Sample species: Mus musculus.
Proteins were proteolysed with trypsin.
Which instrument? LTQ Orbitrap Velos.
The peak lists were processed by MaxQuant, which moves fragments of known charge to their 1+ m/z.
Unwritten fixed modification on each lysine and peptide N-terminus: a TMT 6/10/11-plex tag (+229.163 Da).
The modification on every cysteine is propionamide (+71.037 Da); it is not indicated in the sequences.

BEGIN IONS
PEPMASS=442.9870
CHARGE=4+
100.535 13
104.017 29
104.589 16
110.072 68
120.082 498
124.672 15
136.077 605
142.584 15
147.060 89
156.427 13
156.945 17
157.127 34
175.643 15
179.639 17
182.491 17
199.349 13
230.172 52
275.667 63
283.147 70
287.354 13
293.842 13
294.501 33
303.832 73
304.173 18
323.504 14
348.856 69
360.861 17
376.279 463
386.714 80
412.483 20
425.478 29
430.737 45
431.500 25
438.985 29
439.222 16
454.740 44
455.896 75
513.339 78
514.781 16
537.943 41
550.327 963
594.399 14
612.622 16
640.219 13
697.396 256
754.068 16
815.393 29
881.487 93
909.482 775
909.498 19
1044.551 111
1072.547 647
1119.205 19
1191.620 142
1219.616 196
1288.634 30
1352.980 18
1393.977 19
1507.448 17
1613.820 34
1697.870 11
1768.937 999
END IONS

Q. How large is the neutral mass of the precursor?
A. By the relation M = (m/z − 1.00728) × 4, M is 1767.919 Da.

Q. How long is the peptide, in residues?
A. The peptide has 9 residues.

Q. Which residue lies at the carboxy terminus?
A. Lysine, symbol K.

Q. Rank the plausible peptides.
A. QREEHYFCK
Match confidence: very likely, 90%

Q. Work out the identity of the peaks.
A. imm(H) = 110.072; imm(F) = 120.082; imm(Y) = 136.077; intact tag = 230.172; y2^2 = 275.667; b5^3 = 303.832; y1 = 376.279; b4^2 = 386.714; y4^2 = 430.737; y2 = 550.327; y3 = 697.396; a5 = 881.487; b5 = 909.482; a6 = 1044.551; b6 = 1072.547; a7 = 1191.620; b7 = 1219.616; prec = 1768.937